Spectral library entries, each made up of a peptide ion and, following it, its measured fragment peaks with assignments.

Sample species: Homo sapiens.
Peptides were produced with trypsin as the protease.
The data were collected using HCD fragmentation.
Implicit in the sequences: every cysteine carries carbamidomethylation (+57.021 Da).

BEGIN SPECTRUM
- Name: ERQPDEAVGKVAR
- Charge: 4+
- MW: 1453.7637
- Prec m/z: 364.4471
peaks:
    peak 101.07 11 "imm. Q"
    peak 102.06 26 "a1"
    peak 110.07 14
    peak 112.09 8 "imm. R-NH3"
    peak 120.08 9
    peak 129.10 96
    peak 130.09 7
    peak 132.10 8
    peak 136.08 8
    peak 141.10 8
    peak 143.12 24 "internal-AV-CO"
    peak 147.11 7
    peak 150.99 5
    peak 155.08 5
    peak 171.11 10 "internal-AV"
    peak 175.12 33 "y1"
    peak 181.10 5
    peak 184.61 12
    peak 186.12 24 "internal-GK"
    peak 201.09 7 "internal-EA"
    peak 210.03 31
    peak 212.02 22
    peak 213.09 11 "internal-PD"
    peak 224.62 54
    peak 226.12 5 "internal-QP"
    peak 237.16 5 "y4^2+"
    peak 245.08 10 "internal-DE"
    peak 246.16 25 "y2"
    peak 251.05 4
    peak 252.05 14
    peak 265.67 32 "y5^2+"
    peak 268.14 44 "b2-H2O"
    peak 269.12 13 "b2-NH3"
    peak 273.13 16
    peak 285.17 9 "internal-RQ"
    peak 286.15 16 "b2"
    peak 303.18 7
    peak 315.21 32 "y6^2+"
    peak 316.11 8 "internal-DEA"
    peak 321.13 5
    peak 345.22 58 "y3"
    peak 347.86 9 "y10^3+"
    peak 350.73 18 "y7^2+"
    peak 353.82 9
    peak 358.21 4
    peak 368.20 14
    peak 379.17 12
    peak 396.20 50 "b3-H2O"
    peak 397.19 11
    peak 400.23 10
    peak 406.24 33 "y8-H2O^2+"
    peak 414.21 18 "b3"
    peak 415.25 9 "y8^2+"
    peak 457.28 15
    peak 469.28 20
    peak 472.76 12 "y9^2+"
    peak 473.32 10 "y4"
    peak 479.76 12
    peak 530.34 100 "y5"
    peak 591.25 14
    peak 608.28 11 "b5-H2O"
    peak 629.41 16 "y6"
    peak 700.45 4 "y7"
    peak 731.35 11
END SPECTRUM
Confidence in the match: 0.99

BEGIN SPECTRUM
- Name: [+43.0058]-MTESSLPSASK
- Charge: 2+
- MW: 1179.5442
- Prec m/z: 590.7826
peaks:
    peak 84.05 15 "imm. E-H2O"
    peak 84.08 23 "imm. K-NH3"
    peak 86.10 93 "imm. L/I"
    peak 99.06 9
    peak 102.06 16 "imm. E"
    peak 104.05 61 "imm. M"
    peak 110.07 17
    peak 120.08 15
    peak 129.10 37 "y1-H2O"
    peak 130.09 8 "y1-NH3"
    peak 136.08 16
    peak 141.07 4
    peak 143.08 5
    peak 147.06 28 "a1"
    peak 147.11 24 "y1"
    peak 160.08 9
    peak 167.08 8
    peak 169.06 23
    peak 171.08 8
    peak 173.13 25 "internal-SL-CO"
    peak 175.05 41 "b1"
    peak 175.12 34
    peak 197.13 4
    peak 201.12 16 "internal-SL"
    peak 203.10 10 "internal-TE-CO"
    peak 205.10 5
    peak 212.10 8
    peak 213.09 12 "internal-TE-H2O"
    peak 215.08 10
    peak 215.14 8
    peak 218.15 9
    peak 231.10 17 "internal-TE"
    peak 233.10 7
    peak 234.14 16 "y2"
    peak 238.12 7 "internal-PSA-H2O"
    peak 240.13 20
    peak 256.13 12 "internal-PSA"
    peak 258.09 20 "b2-H2O"
    peak 258.15 14
    peak 276.10 9 "b2"
    peak 288.20 9
    peak 305.18 12 "y3"
    peak 321.12 11
    peak 343.16 14 "internal-PSAS"
    peak 372.23 7
    peak 373.23 17
    peak 387.13 15 "b3-H2O"
    peak 392.21 11 "y4"
    peak 405.15 5 "b3"
    peak 471.26 14 "y5-H2O"
    peak 488.32 31
    peak 489.27 100 "y5"
    peak 503.29 8
    peak 527.29 4
    peak 547.37 16
    peak 587.39 25
    peak 602.36 16 "y6"
    peak 689.38 13 "y7"
    peak 716.42 15
    peak 776.41 27 "y8"
    peak 813.45 4
    peak 817.48 8
    peak 886.49 4
    peak 905.45 9 "y9"
END SPECTRUM
Confidence in the match: 0.90

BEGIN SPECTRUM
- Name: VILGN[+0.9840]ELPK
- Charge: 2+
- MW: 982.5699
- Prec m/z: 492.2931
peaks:
    peak 129.10 7 "y1-H2O"
    peak 130.09 2 "y1-NH3"
    peak 147.11 4 "y1"
    peak 171.11 1 "internal-LG"
    peak 173.06 3 "internal-GN[+0.9840]"
    peak 175.12 2
    peak 185.17 100 "a2"
    peak 199.18 4
    peak 213.16 28 "b2"
    peak 215.14 2 "internal-EL-CO"
    peak 226.16 10 "y2-H2O"
    peak 243.13 3 "internal-EL"
    peak 244.17 43 "y2"
    peak 245.08 3 "internal-N[+0.9840]E"
    peak 246.16 1
    peak 286.14 5 "internal-LGN[+0.9840]"
    peak 302.10 5 "internal-GN[+0.9840]E"
    peak 338.21 1
    peak 352.15 3
    peak 354.20 1
    peak 357.25 5 "y3"
    peak 358.16 2 "internal-N[+0.9840]EL"
    peak 369.18 2
    peak 370.16 2
    peak 386.22 1 "y7^2+"
    peak 387.19 3
    peak 397.17 4
    peak 415.18 9 "internal-LGN[+0.9840]E"
    peak 468.28 2 "y4-H2O"
    peak 482.26 2
    peak 483.25 4
    peak 486.29 9 "y4"
    peak 500.27 5
    peak 510.26 2
    peak 518.30 3
    peak 528.27 7
    peak 601.32 3 "y5"
    peak 658.34 25 "y6"
    peak 715.33 2
    peak 753.42 1 "y7-H2O"
    peak 770.44 2
    peak 771.43 53 "y7"
    peak 884.51 2 "y8"
END SPECTRUM
Confidence in the match: 0.99